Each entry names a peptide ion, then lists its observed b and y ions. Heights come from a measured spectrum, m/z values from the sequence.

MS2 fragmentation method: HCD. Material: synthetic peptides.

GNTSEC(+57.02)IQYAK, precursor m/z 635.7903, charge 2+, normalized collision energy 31
147.113 (494) y1+
172.072 (480) b2+
218.150 (582) y2+
273.119 (275) b3+
381.213 (488) y3+
509.272 (606) y4+
622.356 (330) y5+
782.387 (783) y6+
911.429 (725) y7+
998.461 (999) y8+
1099.509 (308) y9+

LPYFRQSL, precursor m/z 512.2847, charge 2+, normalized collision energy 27
132.102 (16) y1+
211.144 (61) b2+
219.134 (12) y2+
374.207 (11) b3+
403.221 (5) b6++
407.216 (24) y6++
446.737 (29) b7++
455.743 (999) y7++
503.294 (40) y4+
521.276 (3) b4+
650.362 (168) y5+
677.377 (5) b5+
805.436 (5) b6+
813.425 (313) y6+
892.468 (9) b7+
910.478 (205) y7+

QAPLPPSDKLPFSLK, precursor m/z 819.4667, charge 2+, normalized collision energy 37
147.113 (139) y1+
200.103 (169) b2+
260.197 (105) y2+
297.156 (334) b3+
347.229 (120) y3+
494.297 (19) y4+
517.798 (15) y9++
524.295 (14) b10++
566.324 (333) y10++
591.350 (639) y5+
614.850 (999) y11++
704.434 (118) y6+
832.529 (123) y7+
947.556 (18) y8+
1034.588 (112) y9+
1131.641 (268) y10+
1228.694 (594) y11+
1438.830 (44) y13+

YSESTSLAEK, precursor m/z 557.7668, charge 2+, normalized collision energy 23
147.113 (75) y1+
251.103 (648) b2+
276.155 (41) y2+
347.193 (114) y3+
380.145 (115) b3+
432.719 (40) y8++
460.277 (41) y4+
467.177 (64) b4+
476.235 (67) y9++
547.309 (182) y5+
648.356 (226) y6+
735.388 (629) y7+
864.431 (999) y8+
951.463 (591) y9+

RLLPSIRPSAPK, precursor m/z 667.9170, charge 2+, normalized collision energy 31
147.113 (949) y1+
244.166 (999) y2+
383.277 (219) b3+
418.777 (179) b7++
499.287 (701) y5+
510.819 (262) b9++
546.338 (480) b10++
680.445 (187) b6+
836.547 (230) b7+
952.557 (621) y9+
1065.641 (271) y10+
1178.726 (603) y11+

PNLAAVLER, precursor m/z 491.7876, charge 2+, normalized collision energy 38
175.119 (321) y1+
212.103 (999) b2+
304.162 (50) y2+
325.187 (219) b3+
396.224 (34) b4+
417.246 (153) y3+
467.261 (25) b5+
516.314 (224) y4+
566.330 (8) b6+
587.351 (682) y5+
658.388 (777) y6+
771.472 (539) y7+
885.515 (596) y8+

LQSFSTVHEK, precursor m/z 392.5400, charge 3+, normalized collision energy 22
147.113 (98) y1+
207.111 (474) y3++
242.150 (375) b2+
276.155 (54) y2+
307.169 (29) y5++
329.182 (32) b3+
350.685 (73) y6++
413.214 (197) y3+
424.219 (136) y7++
467.735 (999) y8++
512.283 (104) y4+
531.764 (212) y9++
613.330 (120) y5+
700.362 (552) y6+